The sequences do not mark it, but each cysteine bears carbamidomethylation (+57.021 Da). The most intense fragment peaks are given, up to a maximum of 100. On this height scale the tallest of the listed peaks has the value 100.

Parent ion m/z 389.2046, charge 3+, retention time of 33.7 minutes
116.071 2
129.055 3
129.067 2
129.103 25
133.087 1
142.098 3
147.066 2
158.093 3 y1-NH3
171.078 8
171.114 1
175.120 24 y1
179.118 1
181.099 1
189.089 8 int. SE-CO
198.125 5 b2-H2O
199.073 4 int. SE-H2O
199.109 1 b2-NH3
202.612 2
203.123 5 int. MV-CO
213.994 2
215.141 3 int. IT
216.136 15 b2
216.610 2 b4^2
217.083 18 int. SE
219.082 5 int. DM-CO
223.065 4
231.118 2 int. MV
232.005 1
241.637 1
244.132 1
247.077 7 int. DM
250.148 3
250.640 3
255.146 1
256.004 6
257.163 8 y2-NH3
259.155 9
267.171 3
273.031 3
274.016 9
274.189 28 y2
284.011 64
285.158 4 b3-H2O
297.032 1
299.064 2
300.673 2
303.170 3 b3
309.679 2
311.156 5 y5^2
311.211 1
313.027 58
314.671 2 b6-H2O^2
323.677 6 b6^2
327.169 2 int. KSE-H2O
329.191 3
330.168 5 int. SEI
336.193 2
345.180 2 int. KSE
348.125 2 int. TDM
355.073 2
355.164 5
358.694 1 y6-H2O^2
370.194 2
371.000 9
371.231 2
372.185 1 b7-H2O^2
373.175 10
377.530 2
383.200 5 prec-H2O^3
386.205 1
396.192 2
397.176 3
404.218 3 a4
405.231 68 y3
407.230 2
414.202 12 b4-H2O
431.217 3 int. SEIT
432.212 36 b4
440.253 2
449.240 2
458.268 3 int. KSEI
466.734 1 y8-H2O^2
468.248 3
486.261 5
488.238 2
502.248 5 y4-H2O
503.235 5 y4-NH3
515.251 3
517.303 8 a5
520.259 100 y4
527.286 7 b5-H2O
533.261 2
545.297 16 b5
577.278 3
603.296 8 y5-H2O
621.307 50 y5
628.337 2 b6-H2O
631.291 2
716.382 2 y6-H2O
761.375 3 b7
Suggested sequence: SKSEITDMVR
Estimated probability: 99%
Molecular formula: C47H84N14O18S
Precursor mass error: +9.5 ppm
Intensity explained: 63%
Bond coverage: 8 of 9
Protein match: Type II inositol 1,4,5-trisphosphate 5-phosphatase (INPP5B, P32019)
Position in protein: 294-303
Species: Homo sapiens
Neutral mass: 1164.592 Da
Residues whose order the peaks leave open: S1-K2

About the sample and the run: Species: Homo sapiens. For digestion, trypsin was used. Fragmentation mode: HCD.